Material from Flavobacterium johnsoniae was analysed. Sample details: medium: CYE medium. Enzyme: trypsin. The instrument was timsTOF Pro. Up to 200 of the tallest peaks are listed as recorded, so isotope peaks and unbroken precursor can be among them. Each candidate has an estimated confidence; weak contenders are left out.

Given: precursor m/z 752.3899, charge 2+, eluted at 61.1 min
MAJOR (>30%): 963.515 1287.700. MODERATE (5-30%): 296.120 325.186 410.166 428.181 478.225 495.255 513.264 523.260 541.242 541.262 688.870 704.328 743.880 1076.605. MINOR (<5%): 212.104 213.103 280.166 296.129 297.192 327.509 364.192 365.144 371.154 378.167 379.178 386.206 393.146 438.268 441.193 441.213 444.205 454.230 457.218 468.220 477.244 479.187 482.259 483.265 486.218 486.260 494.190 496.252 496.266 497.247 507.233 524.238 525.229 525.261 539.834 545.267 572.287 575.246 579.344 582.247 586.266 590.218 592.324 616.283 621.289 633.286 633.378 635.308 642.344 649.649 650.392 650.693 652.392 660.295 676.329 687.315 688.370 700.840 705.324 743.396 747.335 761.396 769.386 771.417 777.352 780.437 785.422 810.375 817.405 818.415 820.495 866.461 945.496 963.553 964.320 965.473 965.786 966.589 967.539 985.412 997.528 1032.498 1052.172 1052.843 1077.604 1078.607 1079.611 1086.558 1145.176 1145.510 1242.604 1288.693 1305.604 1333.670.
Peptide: ESPNIPSEATFAIK (prob. 0.90)
PTMs: none | Molecular formula: C67H106N16O23 | Calculated monoisotopic mass: 1502.7617 Da | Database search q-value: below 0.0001 | Taxon: Flavobacterium johnsoniae | Order not fixed by the main ion series: E1-S2, P3-N4, S7-E8, T10-K14
Assignments:
579.34: y5
650.39: y6
866.46: y8
963.52: y9
482.26: y9(2+)
1076.61: y10
1287.70: y12
428.18: b4
541.26: b5
945.50: y9-H2O
296.12: b3-H2O
410.17: b4-H2O
523.26: b5-H2O
524.24: b5-NH3
621.29: b6-NH3
513.26: a5
743.40: precursor-H2O(2+)
743.88: precursor-NH3(2+)
212.10: int. PN
325.19: int. PNI
486.22: int. PSEAT
633.29: int. PSEATF
1077.60: y10 iso1
1078.61: y10 iso2
1288.69: y12 iso1